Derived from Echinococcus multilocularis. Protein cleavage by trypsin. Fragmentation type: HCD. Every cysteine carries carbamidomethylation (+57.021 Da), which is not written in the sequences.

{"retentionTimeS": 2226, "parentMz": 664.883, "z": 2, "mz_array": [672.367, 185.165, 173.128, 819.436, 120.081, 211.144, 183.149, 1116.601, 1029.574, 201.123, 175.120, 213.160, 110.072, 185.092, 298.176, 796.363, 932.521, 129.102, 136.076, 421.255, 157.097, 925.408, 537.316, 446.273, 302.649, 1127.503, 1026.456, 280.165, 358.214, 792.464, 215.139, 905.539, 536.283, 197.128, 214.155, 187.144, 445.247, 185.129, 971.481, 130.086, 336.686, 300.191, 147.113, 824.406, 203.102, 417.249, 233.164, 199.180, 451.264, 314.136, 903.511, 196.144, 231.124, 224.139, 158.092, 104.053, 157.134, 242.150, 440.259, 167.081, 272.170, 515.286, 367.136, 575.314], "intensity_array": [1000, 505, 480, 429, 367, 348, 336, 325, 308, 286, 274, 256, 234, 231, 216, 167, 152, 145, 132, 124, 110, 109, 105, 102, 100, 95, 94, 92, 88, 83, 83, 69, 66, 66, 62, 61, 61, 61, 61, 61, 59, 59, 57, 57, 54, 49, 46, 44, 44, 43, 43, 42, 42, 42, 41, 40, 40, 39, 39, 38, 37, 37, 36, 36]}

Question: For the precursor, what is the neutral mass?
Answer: 1327.751 Da; that is (m/z − 1.00728) times 2.

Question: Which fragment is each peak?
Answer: F immonium at 120.081, int. SP-CO at 157.097, int. AI-CO at 157.134, y1-NH3 at 158.092, int. SP-H2O at 167.081, int. IS-CO at 173.128, y1 at 175.120, int. PL-CO at 183.149, int. SP at 185.092, int. AI at 185.129, a2 at 185.165, int. IS at 201.123, int. PL at 211.144, b2 at 213.160, int. ISP-H2O at 280.165, int. ISP at 298.176, b3 at 300.191, int. PES at 314.136, y6 2+ at 336.686, int. PLF at 358.214, int. SPLF at 445.247, y4 at 446.273, y9 2+ at 515.286, y5 at 575.314, y6 at 672.367, y7 at 819.436, y8 at 932.521, y9 at 1029.574, y10 at 1116.601

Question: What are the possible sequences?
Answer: VISPLFPESAIR
How sure: 99%
Alternatives: n/a

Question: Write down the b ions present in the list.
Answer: b2 and b3.

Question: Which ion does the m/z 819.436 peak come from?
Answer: Peak m/z 819.436 -> y7: the last 7 residues (FPESAIR), charge 1+.